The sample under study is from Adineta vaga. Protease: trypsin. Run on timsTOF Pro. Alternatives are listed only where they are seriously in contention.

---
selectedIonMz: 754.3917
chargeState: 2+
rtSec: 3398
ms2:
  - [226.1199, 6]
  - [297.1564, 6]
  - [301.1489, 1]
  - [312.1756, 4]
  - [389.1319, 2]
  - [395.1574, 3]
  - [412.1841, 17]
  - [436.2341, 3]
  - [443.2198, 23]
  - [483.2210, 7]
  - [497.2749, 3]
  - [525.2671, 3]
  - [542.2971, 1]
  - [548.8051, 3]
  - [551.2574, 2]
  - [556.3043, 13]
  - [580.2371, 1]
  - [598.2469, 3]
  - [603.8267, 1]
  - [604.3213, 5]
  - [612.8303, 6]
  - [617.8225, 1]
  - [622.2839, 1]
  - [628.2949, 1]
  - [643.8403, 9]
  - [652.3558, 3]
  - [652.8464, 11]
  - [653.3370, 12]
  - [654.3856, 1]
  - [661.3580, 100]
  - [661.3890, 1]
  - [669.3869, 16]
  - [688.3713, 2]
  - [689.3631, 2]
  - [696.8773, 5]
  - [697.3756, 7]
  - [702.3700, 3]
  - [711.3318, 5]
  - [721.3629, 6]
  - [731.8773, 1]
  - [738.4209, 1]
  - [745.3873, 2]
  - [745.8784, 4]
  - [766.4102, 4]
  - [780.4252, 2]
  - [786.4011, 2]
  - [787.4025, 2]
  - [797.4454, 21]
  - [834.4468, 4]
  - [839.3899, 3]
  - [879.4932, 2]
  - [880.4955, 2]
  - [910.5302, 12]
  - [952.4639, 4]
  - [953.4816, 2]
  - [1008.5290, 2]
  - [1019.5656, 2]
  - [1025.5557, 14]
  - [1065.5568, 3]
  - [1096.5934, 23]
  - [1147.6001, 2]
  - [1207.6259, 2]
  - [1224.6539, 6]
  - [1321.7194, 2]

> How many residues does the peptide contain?
A total of 13 residues.

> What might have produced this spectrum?
DAPQADLQLIMHR
Confidence: 99%

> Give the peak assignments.
ion	m/z
y2	312.1756
y3	443.2198
y4	556.3043
y5	669.3869
y6	797.4454
y7	910.5302
y8	1025.5557
y9	1096.5934
y9²⁺	548.8051
y10	1224.6539
y10²⁺	612.8303
y11	1321.7194
y11²⁺	661.3580
y12²⁺	696.8773
b4	412.1841
b5	483.2210
b6	598.2469
b7	711.3318
b8	839.3899
b9	952.4639
b10	1065.5568
y5-NH3	652.3558
y6-NH3	780.4252
y8-NH3	1008.5290
y10-NH3	1207.6259
y10-H2O²⁺	603.8267
y10-NH3²⁺	604.3213
y11-NH3²⁺	652.8464
b4-NH3	395.1574
b6-H2O	580.2371
parent-H2O²⁺	745.3873
parent-NH3²⁺	745.8784
internal-PQ	226.1199
internal-APQ	297.1564
internal-PQADL	525.2671
y12²⁺ isotope	697.3756

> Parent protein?
SAM-dependent MTase RsmB/NOP-type domain-containing protein (EDS130_LOCUS11755, A0A814CE97, Adineta ricciae), residues 204 to 216 (shared; other genes: 1).